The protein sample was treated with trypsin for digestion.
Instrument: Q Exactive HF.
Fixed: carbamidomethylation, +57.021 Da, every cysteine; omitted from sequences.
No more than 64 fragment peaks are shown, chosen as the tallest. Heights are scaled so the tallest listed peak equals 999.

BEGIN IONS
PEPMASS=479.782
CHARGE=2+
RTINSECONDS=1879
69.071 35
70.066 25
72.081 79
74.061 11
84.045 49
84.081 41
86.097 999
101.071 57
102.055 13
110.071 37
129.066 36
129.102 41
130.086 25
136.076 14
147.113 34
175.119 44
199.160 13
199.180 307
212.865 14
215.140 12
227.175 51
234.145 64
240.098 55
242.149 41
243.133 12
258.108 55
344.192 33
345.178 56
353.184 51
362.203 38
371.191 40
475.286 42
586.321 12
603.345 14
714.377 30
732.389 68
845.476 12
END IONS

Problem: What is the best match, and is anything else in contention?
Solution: IIEQLQSK
How sure: confident
Not ruled out: none close

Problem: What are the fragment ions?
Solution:
imm. E-H2O: 84.045
imm. K-NH3: 84.081
imm. L/I: 86.097
imm. Q: 101.071
imm. E: 102.055
y1-H2O: 129.102
y1-NH3: 130.086
y1: 147.113
a2: 199.180
int IE-CO: 215.140
b2: 227.175
y2: 234.145
int EQ-H2O: 240.098
int QL: 242.149
int IE: 243.133
int EQ: 258.108
y3-H2O: 344.192
y3-NH3: 345.178
int IEQ-H2O: 353.184
y3: 362.203
int IEQ: 371.191
y4: 475.286
y5-NH3: 586.321
y5: 603.345
y6-H2O: 714.377
y6: 732.389
y7: 845.476

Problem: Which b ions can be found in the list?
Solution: b2.

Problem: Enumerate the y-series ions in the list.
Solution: y1, y2, y3, y4, y5, y6 and y7.

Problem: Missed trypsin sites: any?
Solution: Missed cleavages: none.

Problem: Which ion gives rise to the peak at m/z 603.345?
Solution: Identity of m/z 603.345: y5 - the last 5 residues (QLQSK), charge 1+.